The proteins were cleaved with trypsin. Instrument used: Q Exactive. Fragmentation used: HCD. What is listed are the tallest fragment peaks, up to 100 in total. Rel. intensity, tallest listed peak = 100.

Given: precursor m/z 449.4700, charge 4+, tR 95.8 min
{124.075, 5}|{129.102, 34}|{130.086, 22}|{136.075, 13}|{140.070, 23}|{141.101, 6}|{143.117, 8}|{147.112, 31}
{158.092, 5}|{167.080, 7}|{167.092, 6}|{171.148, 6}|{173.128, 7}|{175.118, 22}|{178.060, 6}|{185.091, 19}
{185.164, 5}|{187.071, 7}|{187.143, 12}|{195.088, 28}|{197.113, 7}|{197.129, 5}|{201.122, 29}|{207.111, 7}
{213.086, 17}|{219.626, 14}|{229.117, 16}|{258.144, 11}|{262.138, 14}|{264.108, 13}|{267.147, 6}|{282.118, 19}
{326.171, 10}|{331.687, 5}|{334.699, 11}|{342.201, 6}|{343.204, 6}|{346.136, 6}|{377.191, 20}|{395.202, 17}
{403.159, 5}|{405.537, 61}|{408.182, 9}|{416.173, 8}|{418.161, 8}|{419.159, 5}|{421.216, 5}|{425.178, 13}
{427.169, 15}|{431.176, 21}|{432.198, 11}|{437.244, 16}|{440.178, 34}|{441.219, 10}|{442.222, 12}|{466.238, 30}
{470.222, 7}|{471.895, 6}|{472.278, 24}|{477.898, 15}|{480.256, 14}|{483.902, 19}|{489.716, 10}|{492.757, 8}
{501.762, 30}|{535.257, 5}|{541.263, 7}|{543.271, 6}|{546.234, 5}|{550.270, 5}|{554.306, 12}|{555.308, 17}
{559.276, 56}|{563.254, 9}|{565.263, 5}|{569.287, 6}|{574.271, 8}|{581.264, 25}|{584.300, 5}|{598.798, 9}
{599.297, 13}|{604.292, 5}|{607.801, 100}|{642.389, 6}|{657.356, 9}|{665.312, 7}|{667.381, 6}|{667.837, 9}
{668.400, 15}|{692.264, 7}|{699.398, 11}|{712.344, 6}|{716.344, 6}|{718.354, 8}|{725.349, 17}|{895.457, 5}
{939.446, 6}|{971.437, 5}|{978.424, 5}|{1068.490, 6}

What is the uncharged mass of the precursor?
1793.851 Da, which is the difference m/z − 1.00728 multiplied by 4.

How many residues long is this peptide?
Its length is 16 residues.

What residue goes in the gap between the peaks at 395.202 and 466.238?
The match is alanine (A): gap 71.036, residue mass 71.037.

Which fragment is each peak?
ion	m/z
y1-H2O	129.102
y1-NH3	130.086
y1	147.112
a2	167.092
SL-CO internal	173.128
DP-CO internal	185.091
AD internal	187.071
b2	195.088
SL internal	201.122
DP internal	213.086
y2-H2O	258.144
b3-H2O	264.108
b3	282.118
b4-H2O	377.191
b4	395.202
y10+++	405.537
y7++	437.244
b5	466.238
y8-H2O++	492.757
y8++	501.762
y9-H2O++	550.270
y9++	559.276
b6-H2O	563.254
b6	581.264
y10-H2O++	598.798
y10-H2O++ 13C	599.297
y5	604.292
y10++	607.801
y11++	665.312

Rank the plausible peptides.
GHSLADPDELRAEQEK (confidence 99%)